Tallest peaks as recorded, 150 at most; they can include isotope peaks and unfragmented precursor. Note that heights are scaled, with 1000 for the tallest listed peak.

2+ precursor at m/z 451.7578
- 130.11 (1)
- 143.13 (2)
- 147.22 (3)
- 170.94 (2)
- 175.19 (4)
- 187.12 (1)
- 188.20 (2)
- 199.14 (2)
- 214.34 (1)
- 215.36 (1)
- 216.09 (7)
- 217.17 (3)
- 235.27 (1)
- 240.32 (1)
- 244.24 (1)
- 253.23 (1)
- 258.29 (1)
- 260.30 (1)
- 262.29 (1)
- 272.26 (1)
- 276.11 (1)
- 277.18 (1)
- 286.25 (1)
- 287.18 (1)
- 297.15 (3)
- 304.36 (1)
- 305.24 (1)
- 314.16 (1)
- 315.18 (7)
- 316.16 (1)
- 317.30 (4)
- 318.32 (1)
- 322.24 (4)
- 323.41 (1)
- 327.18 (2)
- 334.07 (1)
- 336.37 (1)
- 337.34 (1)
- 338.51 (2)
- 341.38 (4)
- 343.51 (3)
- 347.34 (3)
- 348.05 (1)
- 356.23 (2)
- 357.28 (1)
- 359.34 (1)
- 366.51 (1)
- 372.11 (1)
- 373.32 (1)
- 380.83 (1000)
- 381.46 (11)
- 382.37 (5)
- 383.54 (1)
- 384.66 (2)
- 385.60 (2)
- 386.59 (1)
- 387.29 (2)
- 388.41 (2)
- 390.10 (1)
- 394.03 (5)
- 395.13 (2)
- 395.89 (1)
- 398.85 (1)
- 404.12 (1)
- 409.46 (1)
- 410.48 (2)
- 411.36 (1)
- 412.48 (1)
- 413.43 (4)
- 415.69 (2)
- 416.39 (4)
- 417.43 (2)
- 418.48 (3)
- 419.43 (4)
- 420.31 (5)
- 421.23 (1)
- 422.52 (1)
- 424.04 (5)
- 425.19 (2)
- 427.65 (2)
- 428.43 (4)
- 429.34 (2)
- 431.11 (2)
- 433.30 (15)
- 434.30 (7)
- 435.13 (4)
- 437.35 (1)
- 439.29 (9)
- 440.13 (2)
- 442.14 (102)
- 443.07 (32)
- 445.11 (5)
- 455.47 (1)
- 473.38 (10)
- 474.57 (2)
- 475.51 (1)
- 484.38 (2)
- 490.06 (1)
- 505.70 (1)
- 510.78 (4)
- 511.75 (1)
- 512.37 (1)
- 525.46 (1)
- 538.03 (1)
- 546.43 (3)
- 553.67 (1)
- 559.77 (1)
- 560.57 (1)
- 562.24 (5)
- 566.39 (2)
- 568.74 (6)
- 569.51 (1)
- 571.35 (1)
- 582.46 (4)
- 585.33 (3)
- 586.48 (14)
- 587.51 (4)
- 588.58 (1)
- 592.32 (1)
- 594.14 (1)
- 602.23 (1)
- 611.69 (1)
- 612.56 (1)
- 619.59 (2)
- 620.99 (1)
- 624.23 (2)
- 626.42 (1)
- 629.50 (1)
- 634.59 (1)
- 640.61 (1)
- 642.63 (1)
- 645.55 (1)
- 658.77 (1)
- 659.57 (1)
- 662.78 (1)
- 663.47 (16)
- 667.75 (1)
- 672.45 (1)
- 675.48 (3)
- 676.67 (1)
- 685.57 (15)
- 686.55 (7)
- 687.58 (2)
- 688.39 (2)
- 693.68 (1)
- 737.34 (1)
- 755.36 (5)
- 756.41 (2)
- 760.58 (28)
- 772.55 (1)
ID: AAPPPQPPK - 90%
Mods: none | Elemental formula: C42H67N11O11 | Neutral mass: 901.501 Da | Order taken from the database: P3-K9
Annotated peaks: 760.58 is y7, 380.83 is y7^2

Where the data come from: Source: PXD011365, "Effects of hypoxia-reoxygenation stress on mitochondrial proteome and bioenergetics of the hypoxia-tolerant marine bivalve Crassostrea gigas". Organism of origin: Magallana gigas. The sample: material: gill mitochondria. The proteins were cleaved with trypsin. The experiment used CID for fragmentation. MS2 resolution: low (0.5 m/z tolerance).